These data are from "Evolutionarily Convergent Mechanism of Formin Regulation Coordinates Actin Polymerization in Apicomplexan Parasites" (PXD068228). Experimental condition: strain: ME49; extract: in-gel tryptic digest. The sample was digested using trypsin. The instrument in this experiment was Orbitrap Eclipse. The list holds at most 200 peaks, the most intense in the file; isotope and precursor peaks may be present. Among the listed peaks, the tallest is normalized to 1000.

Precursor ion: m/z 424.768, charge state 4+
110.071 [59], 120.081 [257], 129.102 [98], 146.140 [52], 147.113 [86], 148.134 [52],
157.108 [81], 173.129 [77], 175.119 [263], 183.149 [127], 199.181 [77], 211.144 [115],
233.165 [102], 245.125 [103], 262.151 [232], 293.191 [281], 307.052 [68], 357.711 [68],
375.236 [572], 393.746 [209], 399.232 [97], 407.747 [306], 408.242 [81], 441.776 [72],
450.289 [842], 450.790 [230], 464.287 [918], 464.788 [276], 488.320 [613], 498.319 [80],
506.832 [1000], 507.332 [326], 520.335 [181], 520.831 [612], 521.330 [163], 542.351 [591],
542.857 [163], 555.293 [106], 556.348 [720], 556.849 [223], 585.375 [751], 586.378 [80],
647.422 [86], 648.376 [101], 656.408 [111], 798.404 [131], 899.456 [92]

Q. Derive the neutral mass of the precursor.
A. Computed: 1695.043 Da. Method: (m/z − 1.00728) × 4.

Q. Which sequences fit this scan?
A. RAPHRPVLIAPLLSR, probability 99%

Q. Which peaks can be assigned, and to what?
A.
* 175.119 = y1
* 262.151 = y2
* 375.236 = y3
* 488.320 = y4
* 585.375 = y5
* 293.191 = y5++
* 656.408 = y6
* 407.747 = b7++
* 464.287 = b8++
* 520.831 = b9++
* 556.348 = b10++
* 157.108 = y1-H2O
* 245.125 = y2-NH3
* 399.232 = b7-NH3++
* 183.149 = internal-PL-CO
* 211.144 = internal-PL
* 110.071 = Imm-H
* 464.788 = b8++ isotope
* 521.330 = b9++ isotope
* 556.849 = b10++ isotope
* 586.378 = y5 isotope

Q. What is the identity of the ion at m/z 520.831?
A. m/z 520.831 = b9++; the first 9 residues (RAPHRPVLI), charge 2+.